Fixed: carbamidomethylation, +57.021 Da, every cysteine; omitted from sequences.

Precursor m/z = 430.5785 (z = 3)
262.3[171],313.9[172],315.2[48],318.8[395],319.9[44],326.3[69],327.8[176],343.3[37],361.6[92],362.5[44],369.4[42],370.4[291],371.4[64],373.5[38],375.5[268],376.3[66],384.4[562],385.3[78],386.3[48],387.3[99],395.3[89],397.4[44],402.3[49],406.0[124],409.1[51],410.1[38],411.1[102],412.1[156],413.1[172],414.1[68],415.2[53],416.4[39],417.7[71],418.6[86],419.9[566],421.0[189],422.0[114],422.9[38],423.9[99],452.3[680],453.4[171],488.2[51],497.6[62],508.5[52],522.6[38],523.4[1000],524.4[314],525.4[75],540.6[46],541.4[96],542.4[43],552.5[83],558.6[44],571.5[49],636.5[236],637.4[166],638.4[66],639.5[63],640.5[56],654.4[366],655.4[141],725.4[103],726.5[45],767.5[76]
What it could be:
#1 WKPEILAGFTK, probability 0.99
Modified residues: none | Chemical formula: C63H96N14O15 | Precursor error: -3.3 ppm | Bonds covered: 7 of 10 | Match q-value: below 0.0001 | Measured neutral mass: 1288.714 Da
Ions assigned: 262.3 -> y5++, 315.2 -> b2, 318.8 -> y6++, 327.8 -> b5++, 375.5 -> y7++ or b6-H2O++, 384.4 -> b6++, 395.3 -> y3, 419.9 -> b7++, 452.3 -> y4, 453.4 -> y4 isotope, 523.4 -> y5, 524.4 -> y5 isotope, 541.4 -> b4, 542.4 -> b4 isotope, 552.5 -> y10++, 636.5 -> y6, 654.4 -> b5, 655.4 -> b5 isotope, 767.5 -> b6

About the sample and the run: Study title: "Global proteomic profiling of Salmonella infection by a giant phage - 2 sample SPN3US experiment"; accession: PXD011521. Cells pelleted and boiled in SDS buffer; SDS-PAGE with six gel slices per lane; TCEP reduction, iodoacetamide alkylation, trypsin digestion; label-free HPLC-ESI-MS/MS on an LTQ Orbitrap Velos Pro. The sample was digested using trypsin. Acquisition was done on LTQ Orbitrap Velos. MS2 resolution: low (0.5 m/z tolerance).